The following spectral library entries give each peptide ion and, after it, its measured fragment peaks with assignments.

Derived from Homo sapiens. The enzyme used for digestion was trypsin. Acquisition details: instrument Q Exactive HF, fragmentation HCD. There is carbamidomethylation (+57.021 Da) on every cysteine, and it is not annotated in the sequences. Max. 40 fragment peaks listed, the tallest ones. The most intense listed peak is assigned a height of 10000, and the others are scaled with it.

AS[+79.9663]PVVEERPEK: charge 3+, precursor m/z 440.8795
110.072 (910)
129.103 (2847) <y1-H2O>
130.087 (1427) <y1-NH3>
141.066 (2646) <b2-H3PO4>
147.113 (1688) <y1>
167.082 (9932)
169.134 (2520) <internal-PV-CO>
171.150 (1602) <internal-VV-CO>
175.120 (869)
195.077 (10000)
197.129 (1313) <internal-PV>
199.145 (1044) <internal-VV>
201.124 (748) <internal-VE-CO>
225.099 (1245)
229.119 (984) <internal-VE>
239.044 (1660) <b2>
266.151 (1396)
294.146 (4189)
329.681 (1725) <y5²⁺>
343.210 (1730)
359.205 (1046)
361.534 (1107) <y9³⁺>
382.717 (989)
391.722 (1819)
393.215 (1202)
393.873 (3311)
402.544 (1141)
408.220 (4148) <parent-H3PO4³⁺>
443.737 (7119) <y7²⁺>
493.271 (8896) <y8²⁺>
529.311 (1041) <y4>
541.798 (3232) <y9²⁺>
547.777 (865)
557.343 (809)
558.347 (1138)
590.306 (7378)
658.354 (2537) <y5>
787.398 (5410) <y6>
886.466 (6226) <y7>
985.534 (1913) <y8>
Posterior probability: 0.99